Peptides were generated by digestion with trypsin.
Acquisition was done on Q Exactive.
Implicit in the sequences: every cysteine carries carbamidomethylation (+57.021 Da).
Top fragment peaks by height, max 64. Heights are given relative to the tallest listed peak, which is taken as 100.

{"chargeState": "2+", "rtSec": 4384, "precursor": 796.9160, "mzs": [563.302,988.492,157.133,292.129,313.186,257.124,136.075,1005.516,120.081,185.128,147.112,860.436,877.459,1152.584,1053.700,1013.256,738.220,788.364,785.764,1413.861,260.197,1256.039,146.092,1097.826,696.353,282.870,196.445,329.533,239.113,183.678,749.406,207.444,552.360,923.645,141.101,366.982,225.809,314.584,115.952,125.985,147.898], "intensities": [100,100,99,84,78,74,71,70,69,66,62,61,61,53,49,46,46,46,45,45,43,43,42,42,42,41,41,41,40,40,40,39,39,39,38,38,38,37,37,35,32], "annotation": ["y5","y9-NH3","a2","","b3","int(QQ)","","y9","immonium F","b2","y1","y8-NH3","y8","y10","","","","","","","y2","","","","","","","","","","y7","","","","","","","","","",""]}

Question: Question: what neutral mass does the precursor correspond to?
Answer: From (m/z − 1.00728) × 2 we get 1591.817 Da.

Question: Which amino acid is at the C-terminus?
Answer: Lysine, written K.

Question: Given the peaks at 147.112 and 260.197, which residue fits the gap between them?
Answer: Peak-to-peak difference 113.085; matches leucine or isoleucine (L/I), residue mass 113.084.

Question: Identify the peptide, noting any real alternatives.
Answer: ALQQFQQSVSSELK (confident, 99%)

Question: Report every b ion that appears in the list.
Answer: b2 and b3.

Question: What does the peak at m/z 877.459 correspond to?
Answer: m/z 877.459 is assigned as y8, that is, the last 8 residues (QSVSSELK), charge 1+.

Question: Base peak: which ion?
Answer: m/z 563.302 is assigned as y5, that is, the last 5 residues (SSELK), charge 1+.

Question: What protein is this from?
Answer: Epithelial splicing regulatory protein 2 (ESRP2, A0A671VGH8), residues 84 to 97.